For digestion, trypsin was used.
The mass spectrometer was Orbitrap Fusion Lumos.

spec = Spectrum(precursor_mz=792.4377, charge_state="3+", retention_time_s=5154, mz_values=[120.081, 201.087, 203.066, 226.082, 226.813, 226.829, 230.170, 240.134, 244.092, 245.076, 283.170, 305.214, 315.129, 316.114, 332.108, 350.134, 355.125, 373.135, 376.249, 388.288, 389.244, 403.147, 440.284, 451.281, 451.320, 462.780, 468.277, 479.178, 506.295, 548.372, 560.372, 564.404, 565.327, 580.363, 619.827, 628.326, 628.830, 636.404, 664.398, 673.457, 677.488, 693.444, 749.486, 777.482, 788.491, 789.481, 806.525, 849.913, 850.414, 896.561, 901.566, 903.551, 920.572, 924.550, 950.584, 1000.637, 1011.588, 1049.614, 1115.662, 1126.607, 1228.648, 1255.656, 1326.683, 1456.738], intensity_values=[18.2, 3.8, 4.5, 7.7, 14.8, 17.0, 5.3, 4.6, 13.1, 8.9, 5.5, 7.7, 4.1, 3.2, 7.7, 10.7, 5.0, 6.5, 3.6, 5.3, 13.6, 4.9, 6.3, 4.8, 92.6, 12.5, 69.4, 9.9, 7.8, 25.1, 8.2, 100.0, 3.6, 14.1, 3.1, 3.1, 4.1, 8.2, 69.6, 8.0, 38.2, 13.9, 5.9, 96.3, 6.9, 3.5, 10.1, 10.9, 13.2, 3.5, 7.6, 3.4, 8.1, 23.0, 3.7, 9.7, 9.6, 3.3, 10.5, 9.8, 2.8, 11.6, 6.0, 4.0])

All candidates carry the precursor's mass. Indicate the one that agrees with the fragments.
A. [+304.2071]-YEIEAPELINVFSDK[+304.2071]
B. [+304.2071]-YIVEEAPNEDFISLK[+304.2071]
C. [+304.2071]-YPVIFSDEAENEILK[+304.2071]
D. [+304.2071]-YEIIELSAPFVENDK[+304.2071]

Answer: C, [+304.2071]-YPVIFSDEAENEILK[+304.2071]. Per candidate, the matched b and y ions number 2 for A, 3 for B, 15 for C and 2 for D.

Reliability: secure
Fragment ions: 120.081 immonium F; 201.087 int(EA); 203.066 int(SD); 226.082 int(EN-H2O); 244.092 int(EN); 245.076 int(DE); 305.214 tag ion; 315.129 int(AEN); 316.114 int(DEA); 332.108 int(SDE); 350.134 int(FSD); 355.125 int(ENE-H2O); 373.135 int(ENE); 403.147 int(SDEA); 440.284 a1; 451.320 y1; 468.277 b1; 479.178 int(FSDE); 564.404 y2; 565.327 b2; 636.404 a3; 664.398 b3; 677.488 y3; 749.486 a4; 777.482 b4; 806.525 y4; 896.561 a5; 903.551 y5-NH3; 920.572 y5; 924.550 b5; 1011.588 b6; 1049.614 y6; 1126.607 b7; 1255.656 b8; 1326.683 b9